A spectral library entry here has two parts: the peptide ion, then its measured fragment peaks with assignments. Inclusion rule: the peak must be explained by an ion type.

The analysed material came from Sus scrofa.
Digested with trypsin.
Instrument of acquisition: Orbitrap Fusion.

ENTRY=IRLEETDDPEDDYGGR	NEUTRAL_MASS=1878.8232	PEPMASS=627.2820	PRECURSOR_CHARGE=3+
m/z (Th), RelativeIntensity, annotation
175.119, 248, y1
253.166, 90, b2-NH3
342.132, 175, int DPE
452.227, 397, y4
454.694, 274, y8²⁺
567.252, 173, y5
641.366, 170, b5
682.281, 511, y6
793.317, 111, y7-H2O
811.335, 378, y7
857.437, 251, b7
908.378, 354, y8
954.441, 112, b8-H2O
972.466, 999, b8
$$$$
Probability correct: 99%